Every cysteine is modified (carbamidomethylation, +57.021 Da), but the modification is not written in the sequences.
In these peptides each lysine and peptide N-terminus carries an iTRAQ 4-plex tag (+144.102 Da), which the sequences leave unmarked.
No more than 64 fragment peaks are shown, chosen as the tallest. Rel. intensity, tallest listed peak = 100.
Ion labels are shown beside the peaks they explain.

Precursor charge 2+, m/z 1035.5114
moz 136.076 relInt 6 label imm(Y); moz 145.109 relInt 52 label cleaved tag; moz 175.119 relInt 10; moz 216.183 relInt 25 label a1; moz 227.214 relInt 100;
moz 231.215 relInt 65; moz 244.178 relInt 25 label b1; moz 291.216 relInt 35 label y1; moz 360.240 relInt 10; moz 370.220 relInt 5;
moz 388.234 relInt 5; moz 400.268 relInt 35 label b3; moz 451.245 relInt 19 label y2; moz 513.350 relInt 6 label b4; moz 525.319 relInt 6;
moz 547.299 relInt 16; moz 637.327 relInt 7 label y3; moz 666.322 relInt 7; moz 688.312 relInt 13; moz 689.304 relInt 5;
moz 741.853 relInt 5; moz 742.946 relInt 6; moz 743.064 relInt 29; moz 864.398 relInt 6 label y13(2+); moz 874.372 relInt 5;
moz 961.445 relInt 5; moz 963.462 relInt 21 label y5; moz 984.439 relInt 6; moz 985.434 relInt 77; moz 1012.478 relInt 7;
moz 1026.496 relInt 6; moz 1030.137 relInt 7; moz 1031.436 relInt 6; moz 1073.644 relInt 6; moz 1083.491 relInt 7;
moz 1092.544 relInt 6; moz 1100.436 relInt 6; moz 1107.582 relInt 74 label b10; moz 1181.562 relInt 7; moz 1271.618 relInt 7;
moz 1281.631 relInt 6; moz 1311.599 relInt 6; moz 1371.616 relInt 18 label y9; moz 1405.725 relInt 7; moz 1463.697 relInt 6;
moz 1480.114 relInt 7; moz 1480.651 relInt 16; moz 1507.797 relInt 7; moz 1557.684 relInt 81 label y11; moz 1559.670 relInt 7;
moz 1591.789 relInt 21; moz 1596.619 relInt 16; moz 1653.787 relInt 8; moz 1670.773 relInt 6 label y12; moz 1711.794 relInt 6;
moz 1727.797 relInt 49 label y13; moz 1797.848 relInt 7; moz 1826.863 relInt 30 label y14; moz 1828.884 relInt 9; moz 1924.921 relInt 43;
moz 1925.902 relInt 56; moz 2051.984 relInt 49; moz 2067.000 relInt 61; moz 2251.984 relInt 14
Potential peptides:
  VVGIGETGLDYYWCK with a sodium ion in place of a proton (+21.982 Da); the site is not settled (highly likely, 90%)
From protein: Mg-dependent DNase (ycfH, A0A378VZ85)
Location: 87-101
Protein's organism: Neisseria gonorrhoeae

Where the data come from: Sample: Neisseria gonorrhoeae. The sample: material: cells; medium: GC agar; time: 20 h growth; extract: whole-cell lysate, tryptic peptides; itraq channels: reference strain ATCC 49226 (114) and three cephalosporin-resistant clinical isolates (115, 116, 117). The peptides result from digestion with trypsin. The instrument used was Q Exactive.